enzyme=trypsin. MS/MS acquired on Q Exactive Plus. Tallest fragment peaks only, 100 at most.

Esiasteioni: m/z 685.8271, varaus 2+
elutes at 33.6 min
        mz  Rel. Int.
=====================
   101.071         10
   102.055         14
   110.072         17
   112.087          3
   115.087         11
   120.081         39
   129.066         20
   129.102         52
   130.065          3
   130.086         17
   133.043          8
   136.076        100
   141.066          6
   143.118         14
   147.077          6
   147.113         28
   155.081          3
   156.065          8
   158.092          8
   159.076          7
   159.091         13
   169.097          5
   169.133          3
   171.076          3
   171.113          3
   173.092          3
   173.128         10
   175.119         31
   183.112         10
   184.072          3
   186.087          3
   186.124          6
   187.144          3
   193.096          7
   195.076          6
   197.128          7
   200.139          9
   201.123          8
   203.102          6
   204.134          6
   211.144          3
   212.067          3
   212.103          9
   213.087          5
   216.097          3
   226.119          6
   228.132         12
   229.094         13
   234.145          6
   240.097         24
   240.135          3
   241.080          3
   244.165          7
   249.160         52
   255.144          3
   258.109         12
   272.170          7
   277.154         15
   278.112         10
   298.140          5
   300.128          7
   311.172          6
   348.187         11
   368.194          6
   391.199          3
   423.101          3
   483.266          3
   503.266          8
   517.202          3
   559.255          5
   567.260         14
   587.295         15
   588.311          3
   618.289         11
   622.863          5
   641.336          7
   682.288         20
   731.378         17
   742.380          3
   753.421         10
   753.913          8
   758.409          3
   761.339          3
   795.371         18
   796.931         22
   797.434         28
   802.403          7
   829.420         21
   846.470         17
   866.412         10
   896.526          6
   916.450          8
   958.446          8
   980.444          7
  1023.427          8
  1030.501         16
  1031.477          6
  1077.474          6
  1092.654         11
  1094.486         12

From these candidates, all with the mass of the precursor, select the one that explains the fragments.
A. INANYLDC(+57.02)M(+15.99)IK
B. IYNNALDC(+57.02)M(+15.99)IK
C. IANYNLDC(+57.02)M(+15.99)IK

B; IYNNALDC(+57.02)M(+15.99)IK.

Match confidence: 99%
Assigned peaks:
y1-18 129.10
y1-17 130.09
C(cam) immonium 133.04
Y immonium 136.08
y1 147.11
a2 249.16
b2 277.15
internal NNA 300.13
b3 391.20
internal DC(+57.02)M(+15.99) 423.10
y4-64 503.27
b5-17 559.26
y4 567.26
y5-64 618.29
y5 682.29
y6-64 731.38
y6 795.37
y7 866.41
y8-64 916.45
y8 980.44
y9-64 1030.50
y9-17 1077.47
y9 1094.49